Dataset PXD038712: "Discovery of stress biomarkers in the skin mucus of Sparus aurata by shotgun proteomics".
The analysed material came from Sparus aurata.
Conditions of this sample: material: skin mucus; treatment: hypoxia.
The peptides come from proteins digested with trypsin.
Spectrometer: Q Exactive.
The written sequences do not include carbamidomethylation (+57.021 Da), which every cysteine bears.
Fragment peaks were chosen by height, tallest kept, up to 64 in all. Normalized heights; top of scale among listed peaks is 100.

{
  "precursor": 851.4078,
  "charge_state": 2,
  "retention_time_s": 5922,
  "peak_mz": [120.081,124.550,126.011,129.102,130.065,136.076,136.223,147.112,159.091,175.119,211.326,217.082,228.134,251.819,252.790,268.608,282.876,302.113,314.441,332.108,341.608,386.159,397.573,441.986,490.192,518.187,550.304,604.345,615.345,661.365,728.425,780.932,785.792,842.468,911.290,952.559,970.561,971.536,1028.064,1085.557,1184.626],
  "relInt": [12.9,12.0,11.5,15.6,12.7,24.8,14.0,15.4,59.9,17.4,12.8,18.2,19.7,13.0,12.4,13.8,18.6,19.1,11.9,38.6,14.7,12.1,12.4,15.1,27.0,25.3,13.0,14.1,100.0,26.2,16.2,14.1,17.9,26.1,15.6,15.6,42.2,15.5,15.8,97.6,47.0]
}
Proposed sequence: SEDWVDQNLPLTER
Confidence in the match: 0.99
Other possibilities: -
PTMs: none | Precursor mass error: +0.3 ppm | Intensity explained: 53% | Bonds covered: 8 of 13 | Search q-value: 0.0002 | From protein: Perilipin (plin3, A0A671XBN6) | Taxon: Sparus aurata | Precursor neutral mass: 1700.801 Da
Peak identities: 175.119 = y1+; 615.345 = y5+; 728.425 = y6+; 842.468 = y7+; 1085.557 = y9+; 1184.626 = y10+; 217.082 = b2+; 332.108 = b3+; 518.187 = b4+; 490.192 = a4+; 228.134 = internal NL; 302.113 = internal DW; 159.091 = imm(W)